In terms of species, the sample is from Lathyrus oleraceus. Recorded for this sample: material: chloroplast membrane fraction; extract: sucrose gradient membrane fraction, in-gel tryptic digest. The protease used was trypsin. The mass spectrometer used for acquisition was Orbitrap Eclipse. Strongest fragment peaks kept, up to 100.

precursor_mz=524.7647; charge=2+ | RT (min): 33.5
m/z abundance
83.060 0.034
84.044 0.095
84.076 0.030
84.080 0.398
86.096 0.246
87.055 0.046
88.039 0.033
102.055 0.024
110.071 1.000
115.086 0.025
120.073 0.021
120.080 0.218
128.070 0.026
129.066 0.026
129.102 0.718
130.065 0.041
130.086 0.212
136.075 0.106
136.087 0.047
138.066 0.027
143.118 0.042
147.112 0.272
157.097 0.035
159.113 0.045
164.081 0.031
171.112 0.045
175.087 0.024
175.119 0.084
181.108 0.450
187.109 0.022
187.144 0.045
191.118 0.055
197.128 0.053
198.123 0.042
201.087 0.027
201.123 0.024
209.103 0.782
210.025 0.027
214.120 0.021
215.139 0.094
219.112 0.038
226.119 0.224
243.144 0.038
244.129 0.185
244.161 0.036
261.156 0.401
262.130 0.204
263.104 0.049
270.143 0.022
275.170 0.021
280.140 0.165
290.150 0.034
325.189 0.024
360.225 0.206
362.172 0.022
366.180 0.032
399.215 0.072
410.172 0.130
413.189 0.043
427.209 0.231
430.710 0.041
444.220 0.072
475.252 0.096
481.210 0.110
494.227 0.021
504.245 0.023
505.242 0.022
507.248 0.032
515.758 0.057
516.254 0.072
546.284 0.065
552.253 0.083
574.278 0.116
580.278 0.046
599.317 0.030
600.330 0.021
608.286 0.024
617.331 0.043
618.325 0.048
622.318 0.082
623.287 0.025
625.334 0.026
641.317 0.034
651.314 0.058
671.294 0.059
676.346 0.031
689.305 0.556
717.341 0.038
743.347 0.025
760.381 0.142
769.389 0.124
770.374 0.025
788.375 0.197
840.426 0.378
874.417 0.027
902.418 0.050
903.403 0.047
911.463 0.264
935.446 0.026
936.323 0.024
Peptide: HAAFFDVNK, near certain, 99%
Mods: none
Chemical formula: C49H69N13O13
Precursor mass error: +1.0 ppm
Bond coverage: 8 of 8
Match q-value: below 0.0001
Residues whose order the peaks leave open: none
Marked peaks:
84.080: imm(K-NH3)
87.055: imm(N)
88.039: imm(D)
110.071: imm(H)
120.080: imm(F)
129.102: y1-H2O
130.086: y1-NH3
147.112: y1
181.108: a2
191.118: int. AF-CO
209.103: b2
214.120: int. VN
219.112: int. AF
243.144: y2-H2O
244.129: y2-NH3
261.156: y2
262.130: b3-H2O
263.104: int. FD
280.140: b3
290.150: int. AAF
360.225: y3
362.172: int. FDV
366.180: int. AFF
399.215: a4
410.172: int. FFD
427.209: b4
475.252: y4
481.210: int. AFFD
515.758: precursor-H2O²⁺
516.254: precursor-NH3²⁺
546.284: a5
574.278: b5
622.318: y5
671.294: b6-H2O
689.305: b6
760.381: a7
769.389: y6
788.375: b7
840.426: y7
874.417: a8
902.418: b8
911.463: y8